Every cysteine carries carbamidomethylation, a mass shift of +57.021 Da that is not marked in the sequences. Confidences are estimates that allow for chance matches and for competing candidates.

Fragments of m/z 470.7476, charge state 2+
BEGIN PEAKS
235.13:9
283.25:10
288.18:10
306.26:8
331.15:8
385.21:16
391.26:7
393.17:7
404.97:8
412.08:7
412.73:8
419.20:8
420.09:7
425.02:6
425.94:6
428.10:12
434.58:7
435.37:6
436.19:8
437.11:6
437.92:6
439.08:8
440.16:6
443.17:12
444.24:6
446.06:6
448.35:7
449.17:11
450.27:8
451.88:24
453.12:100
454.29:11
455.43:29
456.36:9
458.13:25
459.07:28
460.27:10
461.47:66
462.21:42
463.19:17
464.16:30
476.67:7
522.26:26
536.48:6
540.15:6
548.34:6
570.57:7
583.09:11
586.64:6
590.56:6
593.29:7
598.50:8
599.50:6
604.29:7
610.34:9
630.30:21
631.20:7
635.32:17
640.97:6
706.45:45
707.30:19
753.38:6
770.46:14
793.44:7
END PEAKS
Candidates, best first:
#1 FSALEFAR: very strong
PTMs: none
Monoisotopic mass: 939.4814 Da
Precursor mass error: -0.8 ppm
Bonds covered: 5 of 7
Protein: DEP domain-containing protein (KP509_11G054000, A0A8T2TT26)
Residues: 104-111
Protein's organism: Ceratopteris richardii
Matched peaks:
y3 393.17
y4 522.26
y5 635.32
y6 706.45
y7 793.44
b2 235.13
b3 306.26
b4 419.20
b5 548.34
b3-H2O 288.18
precursor-H2O²⁺ 461.47
y6 M+1 707.30

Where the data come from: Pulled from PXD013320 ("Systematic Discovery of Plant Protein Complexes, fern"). Species: Ceratopteris richardii. The sample: run type: fraction series; material: frond extract; extract: native extract, size exclusion chromatography. Digested with trypsin. Mass spectrometer: Orbitrap Fusion. Fragment m/z values are accurate only to about 0.5.